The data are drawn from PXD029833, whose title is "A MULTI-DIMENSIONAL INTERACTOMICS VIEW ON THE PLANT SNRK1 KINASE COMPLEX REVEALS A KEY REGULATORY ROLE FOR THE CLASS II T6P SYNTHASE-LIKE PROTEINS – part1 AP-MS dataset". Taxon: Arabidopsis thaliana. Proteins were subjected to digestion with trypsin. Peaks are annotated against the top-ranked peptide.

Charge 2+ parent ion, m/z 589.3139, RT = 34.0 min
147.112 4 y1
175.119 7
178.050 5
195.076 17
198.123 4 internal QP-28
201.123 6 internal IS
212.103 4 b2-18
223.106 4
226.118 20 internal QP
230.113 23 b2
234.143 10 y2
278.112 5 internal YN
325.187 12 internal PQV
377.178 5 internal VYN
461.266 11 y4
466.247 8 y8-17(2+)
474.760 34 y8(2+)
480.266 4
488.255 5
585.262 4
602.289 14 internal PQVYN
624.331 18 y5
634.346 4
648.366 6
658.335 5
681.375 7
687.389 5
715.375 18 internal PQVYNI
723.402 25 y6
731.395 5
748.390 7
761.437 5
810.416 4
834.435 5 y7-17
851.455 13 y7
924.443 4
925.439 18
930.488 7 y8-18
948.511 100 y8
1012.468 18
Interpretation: TQPQVYNISK
P(correct): 99%
Mods: none; Chemical formula: C52H84N14O17; Calculated mass: 1176.6139 Da; Share of listed intensity explained: 72%; Bonds covered: 7 of 9; Measured neutral mass: 1176.613 Da; Termini: one end was not made by the enzyme; Stretches of unproven order: T1-Q2, N7-I8